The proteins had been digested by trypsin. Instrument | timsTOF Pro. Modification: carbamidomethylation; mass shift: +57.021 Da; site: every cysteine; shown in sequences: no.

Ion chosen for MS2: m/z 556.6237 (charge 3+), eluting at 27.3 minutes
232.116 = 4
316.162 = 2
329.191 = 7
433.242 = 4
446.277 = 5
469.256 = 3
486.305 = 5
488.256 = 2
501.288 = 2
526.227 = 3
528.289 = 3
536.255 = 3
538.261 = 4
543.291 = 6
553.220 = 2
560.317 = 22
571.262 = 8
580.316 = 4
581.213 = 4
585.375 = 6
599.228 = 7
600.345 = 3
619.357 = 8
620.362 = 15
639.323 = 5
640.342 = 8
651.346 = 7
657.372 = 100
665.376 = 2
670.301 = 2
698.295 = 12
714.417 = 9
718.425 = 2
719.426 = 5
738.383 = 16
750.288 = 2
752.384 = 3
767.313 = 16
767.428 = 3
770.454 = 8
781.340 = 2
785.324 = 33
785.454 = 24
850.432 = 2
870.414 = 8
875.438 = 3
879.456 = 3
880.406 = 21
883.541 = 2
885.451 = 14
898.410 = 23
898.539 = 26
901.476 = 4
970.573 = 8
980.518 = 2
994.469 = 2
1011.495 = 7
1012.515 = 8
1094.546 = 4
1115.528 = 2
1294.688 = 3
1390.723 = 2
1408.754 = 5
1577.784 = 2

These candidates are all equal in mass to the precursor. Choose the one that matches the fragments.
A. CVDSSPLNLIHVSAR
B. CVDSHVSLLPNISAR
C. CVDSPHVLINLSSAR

Answer: B

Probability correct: 0.99
Assignments:
- y(4), 446.277
- y(5) +N, 560.317
- y(6) +P, 657.372
- y(6)++, 329.191
- y(7) +L, 770.454
- y(8) +L, 883.541
- y(9) +S, 970.573
- y(13), 1408.754
- b(5), 599.228
- b(6) +V, 698.295
- b(7) +S, 785.324
- b(8) +L, 898.410
- b(9) +L, 1011.495
- y(3)-NH3, 316.162
- y(5)-NH3, 543.291
- y(6)-NH3, 640.342
- b(5)-H2O, 581.213
- b(7)-H2O, 767.313
- b(8)-H2O, 880.406
- b(14)-H2O++, 738.383
- a(2), 232.116
- a(6), 670.301
- a(8), 870.414